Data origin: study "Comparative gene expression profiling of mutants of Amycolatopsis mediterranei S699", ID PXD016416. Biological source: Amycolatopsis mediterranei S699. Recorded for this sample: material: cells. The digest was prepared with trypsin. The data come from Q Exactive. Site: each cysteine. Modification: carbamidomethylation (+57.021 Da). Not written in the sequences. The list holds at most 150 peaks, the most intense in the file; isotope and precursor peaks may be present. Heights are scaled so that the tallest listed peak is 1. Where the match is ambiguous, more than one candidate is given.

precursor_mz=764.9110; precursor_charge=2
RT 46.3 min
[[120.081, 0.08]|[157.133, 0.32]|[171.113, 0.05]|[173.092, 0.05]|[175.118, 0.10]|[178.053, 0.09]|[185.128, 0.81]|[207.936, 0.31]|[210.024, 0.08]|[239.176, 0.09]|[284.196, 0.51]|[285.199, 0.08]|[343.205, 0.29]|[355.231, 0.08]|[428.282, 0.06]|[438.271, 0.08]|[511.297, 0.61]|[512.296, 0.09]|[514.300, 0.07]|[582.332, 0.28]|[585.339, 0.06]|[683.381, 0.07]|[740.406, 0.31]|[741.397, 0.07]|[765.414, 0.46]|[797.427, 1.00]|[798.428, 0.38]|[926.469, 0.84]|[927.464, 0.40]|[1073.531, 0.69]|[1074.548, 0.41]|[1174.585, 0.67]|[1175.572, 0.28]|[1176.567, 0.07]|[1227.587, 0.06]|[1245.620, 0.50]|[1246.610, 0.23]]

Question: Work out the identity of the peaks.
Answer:
| m/z | ion |
|---|---|
| 175.118 | y1 |
| 343.205 | y3 |
| 511.297 | y5 |
| 582.332 | y6 |
| 683.381 | y7 |
| 740.406 | y8 |
| 797.427 | y9 |
| 926.469 | y10 |
| 1073.531 | y11 |
| 1174.585 | y12 |
| 1245.620 | y13 |
| 185.128 | b2 |
| 284.196 | b3 |
| 355.231 | b4 |
| 1227.587 | y13-H2O |
| 438.271 | b5-H2O |
| 585.339 | b6-H2O |
| 157.133 | a2 |
| 171.113 | internal VA |
| 173.092 | internal AT |
| 120.081 | imm(F) |
| 285.199 | b3 M+1 |
| 512.296 | y5 M+1 |
| 798.428 | y9 M+1 |
| 927.464 | y10 M+1 |

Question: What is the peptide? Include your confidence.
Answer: ALVATFEGGTAPAPAR
ID confidence: near certain, 99%